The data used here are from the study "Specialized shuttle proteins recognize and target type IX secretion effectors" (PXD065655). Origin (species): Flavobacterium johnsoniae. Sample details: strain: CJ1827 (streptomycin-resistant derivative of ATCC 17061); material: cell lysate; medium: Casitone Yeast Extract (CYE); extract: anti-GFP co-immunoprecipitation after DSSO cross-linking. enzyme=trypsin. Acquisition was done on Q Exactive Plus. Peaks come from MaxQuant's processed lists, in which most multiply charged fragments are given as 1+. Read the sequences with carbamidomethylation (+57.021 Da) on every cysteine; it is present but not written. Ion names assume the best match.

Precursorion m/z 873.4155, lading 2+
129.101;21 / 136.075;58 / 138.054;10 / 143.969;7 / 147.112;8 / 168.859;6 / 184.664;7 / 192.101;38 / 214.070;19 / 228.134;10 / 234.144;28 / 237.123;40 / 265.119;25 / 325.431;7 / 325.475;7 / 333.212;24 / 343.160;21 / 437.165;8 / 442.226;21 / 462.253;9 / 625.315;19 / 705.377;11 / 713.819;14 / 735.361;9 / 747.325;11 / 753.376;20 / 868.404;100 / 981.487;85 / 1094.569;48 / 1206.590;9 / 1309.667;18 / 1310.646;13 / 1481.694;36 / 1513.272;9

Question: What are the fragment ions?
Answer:
147.112  y1
234.144  y2
333.212  y3
462.253  y4
625.315  y5
753.376  y6
868.404  y7
981.487  y8
1094.569  y9
1309.667  y11
1481.694  y13
265.119  b2
437.165  b4
129.101  y1-H2O
735.361  y6-H2O
747.325  b7-H2O
237.123  a2
136.075  Y immonium

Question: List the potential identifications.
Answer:
1. YTGDSQLIDQYEVSK, 99%

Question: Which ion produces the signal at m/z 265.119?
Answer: m/z 265.119 represents b2, namely the first 2 residues (YT), charge 1+.

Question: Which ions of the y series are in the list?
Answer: y1, y2, y3, y4, y5, y6, y7, y8, y9, y11 and y13.

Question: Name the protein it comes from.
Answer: chitinase (SAMN05444388_102313, A0A1M5IZ07), residues 33 to 47.

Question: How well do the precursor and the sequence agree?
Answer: The theoretical value, m/z 873.4151, yields a relative error of +0.5 ppm.